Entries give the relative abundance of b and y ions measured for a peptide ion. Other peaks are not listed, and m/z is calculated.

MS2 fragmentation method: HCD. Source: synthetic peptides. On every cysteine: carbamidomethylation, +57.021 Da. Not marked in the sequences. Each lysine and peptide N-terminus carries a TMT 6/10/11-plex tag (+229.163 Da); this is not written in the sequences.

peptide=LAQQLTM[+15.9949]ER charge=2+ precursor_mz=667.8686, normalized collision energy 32
175.119 999 y1
304.162 200 y2
343.254 969 b1
414.291 519 b2
451.197 30 y3
542.350 450 b3
552.245 70 y4
665.329 90 y5
670.409 869 b4
783.493 629 b5
793.387 90 y6
884.540 460 b6
921.446 140 y7
992.483 400 y8
1031.576 70 b7
1160.618 150 b8

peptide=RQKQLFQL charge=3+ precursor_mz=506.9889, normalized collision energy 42
132.102 589 y1
193.639 179 b1++
260.160 102 y2
386.271 282 b1
436.298 922 b3++
500.327 999 b4++
514.330 230 b2
556.869 845 b5++
567.348 77 y7++
630.403 410 b6++
694.432 102 b7++

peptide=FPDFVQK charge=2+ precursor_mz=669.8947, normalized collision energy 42
376.276 829 y1
377.239 999 b1
474.291 50 b2
504.334 609 y2
589.318 749 b3
603.403 250 y3
736.387 190 b4
750.471 340 y4
835.455 80 b5
865.498 100 y5
962.551 440 y6

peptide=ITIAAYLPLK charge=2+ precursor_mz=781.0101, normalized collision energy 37
343.254 310 b1
376.276 320 y1
444.302 330 b2
489.360 40 y2
557.386 240 b3
586.413 999 y3
628.423 300 b4
699.460 490 b5
862.524 500 b6
933.597 150 y6
975.608 320 b7
1004.634 160 y7
1072.660 10 b8
1117.718 60 y8
1185.745 20 b9
1218.766 130 y9

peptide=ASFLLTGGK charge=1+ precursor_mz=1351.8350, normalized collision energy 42
301.207 340 b1
376.276 90 y1
388.239 979 b2
433.297 90 y2
490.319 130 y3
535.308 999 b3
591.366 80 y4
648.392 539 b4
704.450 70 y5
761.476 100 b5

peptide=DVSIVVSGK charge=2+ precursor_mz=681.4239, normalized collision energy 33
345.197 929 b1
376.276 210 y1
416.279 290 y6++
433.297 460 y2
444.266 629 b2
520.329 999 y3
531.298 739 b3
619.398 869 y4
644.382 859 b4
718.466 889 y5
743.450 819 b5
831.550 230 y6
842.518 430 b6
918.582 450 y7
929.551 140 b7
986.572 30 b8
1017.651 210 y8

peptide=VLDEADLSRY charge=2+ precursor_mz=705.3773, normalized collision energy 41
182.081 20 y1
329.239 360 b1
338.182 50 y2
425.214 60 y3
442.323 140 b2
538.298 689 y4
557.350 529 b3
614.840 60 b9++
653.325 50 y5
686.392 400 b4
724.362 150 y6
757.429 160 b5
853.405 400 y7
872.456 999 b6
968.432 90 y8
985.540 70 b7
1081.516 170 y9